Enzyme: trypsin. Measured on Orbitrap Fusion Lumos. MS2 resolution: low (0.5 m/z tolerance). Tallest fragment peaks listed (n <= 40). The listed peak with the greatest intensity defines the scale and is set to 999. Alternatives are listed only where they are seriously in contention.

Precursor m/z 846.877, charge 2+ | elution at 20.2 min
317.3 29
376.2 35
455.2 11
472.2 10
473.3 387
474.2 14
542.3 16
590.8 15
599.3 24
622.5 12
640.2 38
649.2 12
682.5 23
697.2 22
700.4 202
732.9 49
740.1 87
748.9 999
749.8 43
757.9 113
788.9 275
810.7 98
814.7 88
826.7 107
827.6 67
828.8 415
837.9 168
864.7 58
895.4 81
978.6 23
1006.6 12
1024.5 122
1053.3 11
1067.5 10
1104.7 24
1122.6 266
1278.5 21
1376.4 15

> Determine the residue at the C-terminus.
Lysine (K).

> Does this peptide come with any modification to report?
Yes; a TMT 6/10/11-plex tag on the N-terminus, carbamidomethylation on C3, phosphorylation on S5, phosphorylation on S9 and a TMT 6/10/11-plex tag on K11.

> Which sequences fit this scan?
[+229.1629]-SPC[+57.0215]GS[+79.9663]PTGS[+79.9663]PK[+229.1629]
Confidence: 95%
Next best: none found

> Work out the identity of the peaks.
317.3 b1
376.2 y1
473.3 y2
474.2 y2 13C
542.3 y3-H3PO4
599.3 y4-H3PO4
697.2 y4
700.4 y5-H3PO4 or b5-H3PO4
837.9 parent-H2O++
895.4 y6
1122.6 b9-H3PO4
1278.5 y10-H3PO4

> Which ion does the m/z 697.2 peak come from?
The m/z 697.2 peak is y4, meaning the last 4 residues (GSPK), charge 1+.

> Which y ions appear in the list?
y1, y2, y4 and y6.